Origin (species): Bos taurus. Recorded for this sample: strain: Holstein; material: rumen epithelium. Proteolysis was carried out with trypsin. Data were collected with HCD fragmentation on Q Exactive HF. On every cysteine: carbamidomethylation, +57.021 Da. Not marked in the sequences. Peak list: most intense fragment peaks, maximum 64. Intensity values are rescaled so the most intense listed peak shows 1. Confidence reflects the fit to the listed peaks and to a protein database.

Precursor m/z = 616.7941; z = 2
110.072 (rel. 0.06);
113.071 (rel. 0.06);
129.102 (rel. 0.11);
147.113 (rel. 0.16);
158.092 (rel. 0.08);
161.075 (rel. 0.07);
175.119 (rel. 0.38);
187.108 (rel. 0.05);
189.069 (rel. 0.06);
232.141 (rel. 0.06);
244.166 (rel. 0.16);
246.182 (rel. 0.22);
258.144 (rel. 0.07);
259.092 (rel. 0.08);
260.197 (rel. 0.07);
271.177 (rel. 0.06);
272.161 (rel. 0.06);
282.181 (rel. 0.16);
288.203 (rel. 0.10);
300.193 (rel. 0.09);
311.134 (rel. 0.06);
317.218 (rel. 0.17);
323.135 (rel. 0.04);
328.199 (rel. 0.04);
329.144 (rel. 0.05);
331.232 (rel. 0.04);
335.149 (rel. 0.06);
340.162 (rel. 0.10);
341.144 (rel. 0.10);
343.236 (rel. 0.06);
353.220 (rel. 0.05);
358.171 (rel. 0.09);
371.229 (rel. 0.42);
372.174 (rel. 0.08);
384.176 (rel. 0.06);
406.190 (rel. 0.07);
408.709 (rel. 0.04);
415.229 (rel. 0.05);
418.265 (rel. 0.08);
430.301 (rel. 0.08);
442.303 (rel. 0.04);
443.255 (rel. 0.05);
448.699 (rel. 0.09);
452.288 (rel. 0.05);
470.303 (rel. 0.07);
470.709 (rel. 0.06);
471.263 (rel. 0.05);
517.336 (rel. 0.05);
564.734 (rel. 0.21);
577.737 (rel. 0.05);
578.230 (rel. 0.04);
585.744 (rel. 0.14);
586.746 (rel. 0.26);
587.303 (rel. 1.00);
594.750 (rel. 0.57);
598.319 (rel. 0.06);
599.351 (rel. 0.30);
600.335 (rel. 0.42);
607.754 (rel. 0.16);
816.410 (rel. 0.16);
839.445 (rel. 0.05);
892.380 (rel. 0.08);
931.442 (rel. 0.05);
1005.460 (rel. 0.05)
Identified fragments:
129.102  y1-H2O
147.113  y1
161.075  a2
189.069  b2
258.144  y2-H2O
408.709  y7++
470.709  b9-NH3++
816.410  y7
931.442  y8
ID: GMLDPAEKDEK
Estimated probability: 0.65
Observed mass: 1231.574 Da